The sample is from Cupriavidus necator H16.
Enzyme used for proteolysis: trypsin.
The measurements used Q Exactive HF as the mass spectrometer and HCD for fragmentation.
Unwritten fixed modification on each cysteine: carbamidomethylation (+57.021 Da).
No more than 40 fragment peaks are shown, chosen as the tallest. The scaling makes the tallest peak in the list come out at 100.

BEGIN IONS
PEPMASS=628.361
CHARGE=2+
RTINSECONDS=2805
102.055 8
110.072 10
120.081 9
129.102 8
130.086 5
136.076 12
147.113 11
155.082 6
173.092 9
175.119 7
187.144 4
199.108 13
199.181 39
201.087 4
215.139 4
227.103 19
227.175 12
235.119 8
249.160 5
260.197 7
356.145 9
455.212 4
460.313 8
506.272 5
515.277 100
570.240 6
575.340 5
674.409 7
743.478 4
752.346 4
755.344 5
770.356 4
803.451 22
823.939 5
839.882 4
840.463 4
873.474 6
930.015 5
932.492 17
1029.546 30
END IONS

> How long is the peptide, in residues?
The peptide is 11 residues long.

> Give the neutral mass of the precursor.
M = (m/z − 1.00728) × 2 = 1254.707 Da.

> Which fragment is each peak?
102.055 -> E immonium, 129.102 -> y1-H2O, 130.086 -> y1-NH3, 147.113 -> y1, 199.108 -> internal-PE-CO, 199.181 -> a2, 227.103 -> internal-PE, 227.175 -> b2, 260.197 -> y2, 356.145 -> internal-PEE, 455.212 -> internal-PEEV, 460.313 -> y4, 506.272 -> y9-H2O++, 515.277 -> y9++, 570.240 -> internal-PEEVD, 575.340 -> y5, 674.409 -> y6, 803.451 -> y7, 932.492 -> y8, 1029.546 -> y9

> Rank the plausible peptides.
LLPEEVDTVLK
P(correct): 0.99
Also possible: none

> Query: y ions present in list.
y1, y2, y4, y5, y6, y7, y8 and y9.

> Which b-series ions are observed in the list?
b2.

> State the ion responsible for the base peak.
The ion observed at m/z 515.277 is y9++. It represents the last 9 residues (PEEVDTVLK), charge 2+.

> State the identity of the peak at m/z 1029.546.
m/z 1029.546: y9, the last 9 residues (PEEVDTVLK), charge 1+.